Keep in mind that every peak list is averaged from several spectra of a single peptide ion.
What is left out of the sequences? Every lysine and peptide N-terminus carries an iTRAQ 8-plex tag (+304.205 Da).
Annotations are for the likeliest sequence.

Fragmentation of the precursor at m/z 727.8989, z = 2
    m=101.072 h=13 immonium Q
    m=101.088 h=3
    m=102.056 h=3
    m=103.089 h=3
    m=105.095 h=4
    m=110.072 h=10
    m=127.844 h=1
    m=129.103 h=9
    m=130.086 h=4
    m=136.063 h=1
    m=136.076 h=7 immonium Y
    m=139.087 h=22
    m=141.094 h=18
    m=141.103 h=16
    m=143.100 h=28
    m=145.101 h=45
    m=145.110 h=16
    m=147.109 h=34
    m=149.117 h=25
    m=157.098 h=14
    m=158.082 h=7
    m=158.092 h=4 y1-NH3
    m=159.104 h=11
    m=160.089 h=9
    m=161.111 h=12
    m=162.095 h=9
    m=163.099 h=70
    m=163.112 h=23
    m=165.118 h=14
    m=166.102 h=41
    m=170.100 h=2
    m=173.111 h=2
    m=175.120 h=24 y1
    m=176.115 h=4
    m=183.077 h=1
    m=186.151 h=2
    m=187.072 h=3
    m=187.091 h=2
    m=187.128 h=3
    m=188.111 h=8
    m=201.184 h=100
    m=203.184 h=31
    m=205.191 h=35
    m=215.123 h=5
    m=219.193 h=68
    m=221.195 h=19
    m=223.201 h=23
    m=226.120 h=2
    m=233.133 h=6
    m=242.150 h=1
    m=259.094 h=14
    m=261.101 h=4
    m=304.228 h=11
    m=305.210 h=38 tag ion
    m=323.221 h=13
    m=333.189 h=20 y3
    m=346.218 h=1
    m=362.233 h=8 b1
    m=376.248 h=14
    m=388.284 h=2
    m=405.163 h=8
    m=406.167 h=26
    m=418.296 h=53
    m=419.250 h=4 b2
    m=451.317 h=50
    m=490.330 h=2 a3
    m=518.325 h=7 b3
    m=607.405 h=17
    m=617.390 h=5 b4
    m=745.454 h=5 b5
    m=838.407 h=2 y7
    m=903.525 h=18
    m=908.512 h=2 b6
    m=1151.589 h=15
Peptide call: GGVVQYVDASR
Confidence: probable
Modified residues: only the fixed ones; Explained intensity: 12%; Backbone bonds with an ion: 8 of 10; From protein: DNA-directed RNA polymerase subunit beta (rpoB, P0A8V2); Protein's organism: Escherichia coli

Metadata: The sample under study is from Escherichia coli. Ion dissociation was performed by HCD.